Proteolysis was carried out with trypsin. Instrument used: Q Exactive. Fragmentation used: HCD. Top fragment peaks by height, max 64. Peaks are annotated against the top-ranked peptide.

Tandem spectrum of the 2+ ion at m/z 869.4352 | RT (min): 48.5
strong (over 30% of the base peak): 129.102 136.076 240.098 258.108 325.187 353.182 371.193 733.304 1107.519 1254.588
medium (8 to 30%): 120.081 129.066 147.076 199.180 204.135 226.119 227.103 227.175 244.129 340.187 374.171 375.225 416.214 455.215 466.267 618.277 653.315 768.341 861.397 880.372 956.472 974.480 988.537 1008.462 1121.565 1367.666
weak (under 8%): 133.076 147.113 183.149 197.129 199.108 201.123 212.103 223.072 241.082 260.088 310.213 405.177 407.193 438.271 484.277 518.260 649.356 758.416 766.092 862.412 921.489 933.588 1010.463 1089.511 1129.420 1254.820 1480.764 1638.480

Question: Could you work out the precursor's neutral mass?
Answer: The m/z less the proton mass (1.00728), all multiplied by 2, is 1736.856 Da.

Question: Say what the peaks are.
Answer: {"y3": 375.225, "y5": 653.315, "y6": 768.341, "y8": 1010.463, "y9": 1107.519, "y10": 1254.588, "y11": 1367.666, "y12": 1480.764, "b2": 258.108, "b3": 371.193, "b4": 484.277, "y9-H2O": 1089.511, "b2-H2O": 240.098, "b2-NH3": 241.082, "b3-H2O": 353.182, "b4-H2O": 466.267, "int PE-CO": 199.108, "int LI-CO": 199.180, "int PE": 227.103, "int LI": 227.175, "int DK": 244.129, "int PEI": 340.187, "int FPE": 374.171, "int YDK": 407.193, "int PEID": 455.215, "int PEIDY": 618.277, "int PEIDYD": 733.304, "immonium F": 120.081, "immonium Y": 136.076}

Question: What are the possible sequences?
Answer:
#1 EQLIFPEIDYDKID - 0.99

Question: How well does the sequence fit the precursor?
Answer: m/z calculated: 869.4327. Resulting error: +2.9 ppm.

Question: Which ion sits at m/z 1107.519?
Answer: m/z 1107.519 is assigned as y9, that is, the last 9 residues (PEIDYDKID), charge 1+.

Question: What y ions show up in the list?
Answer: y3, y5, y6, y8, y9, y10, y11 and y12.